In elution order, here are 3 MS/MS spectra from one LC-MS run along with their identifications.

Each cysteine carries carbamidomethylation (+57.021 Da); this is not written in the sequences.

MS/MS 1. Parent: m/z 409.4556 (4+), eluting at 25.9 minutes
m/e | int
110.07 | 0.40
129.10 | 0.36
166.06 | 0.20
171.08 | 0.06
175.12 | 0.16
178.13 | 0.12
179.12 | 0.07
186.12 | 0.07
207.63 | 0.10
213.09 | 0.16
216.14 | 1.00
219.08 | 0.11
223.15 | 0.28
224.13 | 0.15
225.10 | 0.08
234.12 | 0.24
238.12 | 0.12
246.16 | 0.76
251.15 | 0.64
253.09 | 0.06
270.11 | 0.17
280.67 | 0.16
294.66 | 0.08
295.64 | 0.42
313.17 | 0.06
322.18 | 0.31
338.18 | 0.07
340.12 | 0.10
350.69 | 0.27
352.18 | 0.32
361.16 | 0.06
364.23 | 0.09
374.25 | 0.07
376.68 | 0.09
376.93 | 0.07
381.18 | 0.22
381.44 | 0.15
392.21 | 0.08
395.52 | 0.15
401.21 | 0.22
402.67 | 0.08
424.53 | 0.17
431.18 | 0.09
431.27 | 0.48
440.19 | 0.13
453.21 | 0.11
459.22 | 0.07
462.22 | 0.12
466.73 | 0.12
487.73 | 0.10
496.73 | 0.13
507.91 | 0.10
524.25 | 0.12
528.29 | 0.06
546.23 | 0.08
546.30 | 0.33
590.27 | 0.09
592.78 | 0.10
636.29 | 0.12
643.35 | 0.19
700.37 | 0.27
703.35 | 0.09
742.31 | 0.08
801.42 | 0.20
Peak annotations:
- 246.16: y2
- 374.25: y3
- 431.27: y4
- 216.14: y4^2
- 546.30: y5
- 643.35: y6
- 322.18: y6^2
- 700.37: y7
- 350.69: y7^2
- 801.42: y8
- 401.21: y8^2
- 466.73: y9^2
- 524.25: y10^2
- 592.78: y11^2
- 395.52: y11^3
- 636.29: y12^2
- 424.53: y12^3
- 462.22: y13^3
- 507.91: y14^3
- 381.18: y14^4
- 251.15: b2
- 364.23: b3
- 294.66: b5^2
- 703.35: b6
- 352.18: b6^2
- 496.73: b9^2
- 179.12: y3-NH3^2
- 207.63: y4-NH3^2
- 528.29: y5-H2O
- 313.17: y6-H2O^2
- 392.21: y8-H2O^2
- 459.22: b8-H2O^2
- 487.73: b9-H2O^2
- 223.15: a2
- 186.12: int. GK
- 213.09: int. PD
- 225.10: int. SH
- 253.09: int. HD
- 270.11: int. GPD
- 338.18: int. HIS
- 340.12: int. SHD
- 453.21: int. ISHD
- 110.07: H immonium
- 381.44: y14^4 isotope
Likeliest peptide: LHISHDMTGPDGKRA (confident)
Bond coverage: 13 of 14

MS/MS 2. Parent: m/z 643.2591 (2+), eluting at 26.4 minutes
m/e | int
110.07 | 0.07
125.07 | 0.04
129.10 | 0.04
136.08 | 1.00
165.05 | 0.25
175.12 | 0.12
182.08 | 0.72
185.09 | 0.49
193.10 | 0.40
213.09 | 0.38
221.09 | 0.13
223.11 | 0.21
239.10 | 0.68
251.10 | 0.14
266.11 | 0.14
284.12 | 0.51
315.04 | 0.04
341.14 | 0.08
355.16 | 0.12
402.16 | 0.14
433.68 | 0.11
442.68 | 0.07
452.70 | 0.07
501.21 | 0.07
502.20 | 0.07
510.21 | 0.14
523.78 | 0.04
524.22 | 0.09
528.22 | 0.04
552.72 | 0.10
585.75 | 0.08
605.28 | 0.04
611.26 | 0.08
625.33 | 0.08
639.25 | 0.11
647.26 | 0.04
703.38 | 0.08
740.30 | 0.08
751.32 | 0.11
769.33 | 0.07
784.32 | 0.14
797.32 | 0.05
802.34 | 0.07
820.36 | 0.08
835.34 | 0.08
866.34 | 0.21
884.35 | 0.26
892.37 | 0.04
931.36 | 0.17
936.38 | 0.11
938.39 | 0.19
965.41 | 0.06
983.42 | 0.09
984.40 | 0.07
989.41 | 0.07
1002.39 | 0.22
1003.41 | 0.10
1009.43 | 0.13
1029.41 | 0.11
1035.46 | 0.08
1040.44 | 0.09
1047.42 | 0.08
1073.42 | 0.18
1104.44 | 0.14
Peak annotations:
- 182.08: y1
- 239.10: y2
- 402.16: y3
- 647.26: y6
- 784.32: y7
- 931.36: y8
- 1002.39: y9
- 1073.42: y10
- 585.75: y11^2
- 213.09: b2
- 284.12: b3
- 355.16: b4
- 502.20: b5
- 639.25: b6
- 740.30: b7
- 797.32: b8
- 884.35: b9
- 442.68: b9^2
- 1047.42: b10
- 524.22: b10^2
- 1104.44: b11
- 552.72: b11^2
- 221.09: y2-H2O
- 984.40: y9-H2O
- 528.22: y10-H2O^2
- 266.11: b3-H2O
- 820.36: b9-CH4SO
- 866.34: b9-H2O
- 433.68: b9-H2O^2
- 983.42: b10-CH4SO
- 1029.41: b10-H2O
- 1040.44: b11-CH4SO
- 185.09: a2
- 611.26: a6
- 769.33: a8
- 223.11: int. SY-CO
- 251.10: int. SY
- 110.07: H immonium
- 136.08: Y immonium
Likeliest peptide: DPAAM[+15.9949]HTGSYGY (confident)
Bond coverage: 11 of 11

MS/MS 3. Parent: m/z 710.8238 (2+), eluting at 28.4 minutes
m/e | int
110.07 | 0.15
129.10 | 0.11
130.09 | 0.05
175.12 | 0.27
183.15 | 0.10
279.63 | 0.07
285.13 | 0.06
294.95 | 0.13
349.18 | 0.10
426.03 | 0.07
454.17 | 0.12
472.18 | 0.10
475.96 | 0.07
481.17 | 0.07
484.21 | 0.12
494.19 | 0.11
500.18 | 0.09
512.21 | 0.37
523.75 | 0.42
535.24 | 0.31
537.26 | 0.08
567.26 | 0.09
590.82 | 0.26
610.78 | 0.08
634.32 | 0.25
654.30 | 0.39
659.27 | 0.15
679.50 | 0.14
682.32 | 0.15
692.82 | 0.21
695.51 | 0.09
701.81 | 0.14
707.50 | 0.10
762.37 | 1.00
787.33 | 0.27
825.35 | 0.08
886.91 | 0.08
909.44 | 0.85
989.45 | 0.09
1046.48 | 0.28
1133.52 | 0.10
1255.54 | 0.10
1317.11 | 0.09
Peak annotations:
- 175.12: y1
- 349.18: y3
- 535.24: y5
- 634.32: y6
- 762.37: y8
- 909.44: y9
- 523.75: y10^2
- 1133.52: y11
- 567.26: y11^2
- 610.78: y12^2
- 654.30: y13^2
- 512.21: b5
- 659.27: b6
- 787.33: b8
- 494.19: b5-H2O
- 484.21: a5
- 701.81: parent-H2O^2
- 285.13: int. HF
- 110.07: H immonium
Likeliest peptide: [+42.0106]-ASSSHFGAVGESSR (confident)
Bond coverage: 10 of 13

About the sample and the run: In terms of species, the sample is from Homo sapiens. Note that fragmentation was by HCD.